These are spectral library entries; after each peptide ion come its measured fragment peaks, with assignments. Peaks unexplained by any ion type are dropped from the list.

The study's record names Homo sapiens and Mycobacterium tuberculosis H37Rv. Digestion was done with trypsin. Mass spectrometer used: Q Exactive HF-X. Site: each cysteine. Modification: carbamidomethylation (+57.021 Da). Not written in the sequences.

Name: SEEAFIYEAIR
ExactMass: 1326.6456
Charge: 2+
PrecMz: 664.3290
masses: [102.055, 120.081, 136.076, 158.092, 173.092, 175.119, 189.087, 201.087, 217.082, 288.204, 346.124, 348.155, 359.240, 399.150, 417.160, 488.281, 651.346, 764.429, 911.499, 982.534, 1111.579]
heights: [83, 298, 107, 173, 83, 312, 619, 137, 856, 146, 338, 115, 192, 80, 108, 140, 701, 695, 999, 552, 512]
ion: ["imm E", "imm F", "imm Y", "y(1)-NH3", "internal-EA-CO", "y(1)", "a(2)", "internal-EA", "b(2)", "y(2)", "b(3)", "internal-EAF", "y(3)", "b(4)-H2O", "b(4)", "y(4)", "y(5)", "y(6)", "y(7)", "y(8)", "y(9)"]
Match probability: 99%

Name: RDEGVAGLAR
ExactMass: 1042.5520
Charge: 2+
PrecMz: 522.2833
masses: [112.087, 157.109, 158.092, 175.119, 229.129, 255.108, 487.300, 513.770, 628.303, 643.388, 685.327, 770.416, 772.430, 798.410, 841.449, 869.444, 887.456]
heights: [119, 101, 150, 700, 130, 97, 89, 999, 83, 160, 171, 190, 159, 166, 148, 255, 219]
ion: ["imm R-NH3", "y(1)-H2O", "y(1)-NH3", "y(1)", "y(2)-NH3", "b(2)-NH3", "y(5)", "prec-NH3++", "b(6)", "y(7)", "b(7)", "a(8)", "y(8)", "b(8)", "a(9)", "b(9)", "y(9)"]
Match probability: 99%

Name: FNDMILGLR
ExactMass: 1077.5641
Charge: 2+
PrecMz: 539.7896
masses: [120.081, 175.119, 245.092, 345.223, 360.118, 458.308, 571.392, 702.432, 817.458, 931.497]
heights: [999, 168, 102, 103, 141, 213, 217, 189, 377, 134]
ion: ["imm F", "y(1)", "b(2)-NH3", "y(3)", "b(3)-NH3", "y(4)", "y(5)", "y(6)", "y(7)", "y(8)"]
Match probability: 99%

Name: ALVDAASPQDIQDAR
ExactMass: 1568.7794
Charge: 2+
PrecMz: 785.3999
masses: [157.134, 175.119, 185.128, 187.071, 226.118, 242.149, 246.156, 258.108, 284.196, 286.139, 357.176, 361.182, 399.223, 470.261, 471.735, 515.249, 541.299, 602.324, 942.462, 1029.495, 1082.515, 1100.531, 1171.569, 1286.599]
heights: [344, 131, 451, 67, 57, 65, 308, 160, 56, 112, 78, 49, 87, 89, 115, 45, 61, 165, 999, 753, 78, 324, 160, 297]
ion: ["a(2)", "y(1)", "b(2)", "internal-DA", "internal-PQ", "internal-IQ", "y(2)", "internal-DAA", "b(3)", "internal-VDA", "internal-QDI", "y(3)", "b(4)", "b(5)", "y(8)++", "y(9)++", "b(6)", "y(5)", "y(8)", "y(9)", "y(10)-H2O", "y(10)", "y(11)", "y(12)"]
Match probability: 99%

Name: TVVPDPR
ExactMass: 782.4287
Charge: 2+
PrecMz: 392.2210
masses: [112.087, 158.093, 173.129, 175.119, 201.124, 213.087, 242.630, 255.146, 272.172, 300.192, 484.251, 583.323]
heights: [14, 28, 524, 210, 423, 40, 72, 23, 999, 23, 92, 86]
ion: ["imm R-NH3", "y(1)-NH3", "a(2)", "y(1)", "b(2)", "internal-PD", "y(4)++", "y(2)-NH3", "y(2)", "b(3)", "y(4)", "y(5)"]
Match probability: 85%

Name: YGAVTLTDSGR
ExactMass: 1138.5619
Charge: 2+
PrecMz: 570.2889
masses: [136.075, 175.119, 221.092, 228.134, 292.128, 319.171, 535.248, 648.333, 749.378, 848.453, 919.483, 976.504]
heights: [999, 227, 393, 158, 506, 181, 250, 155, 519, 139, 70, 116]
ion: ["imm Y", "y(1)", "b(2)", "internal-GAV", "b(3)", "y(3)", "y(5)", "y(6)", "y(7)", "y(8)", "y(9)", "y(10)"]
Match probability: 99%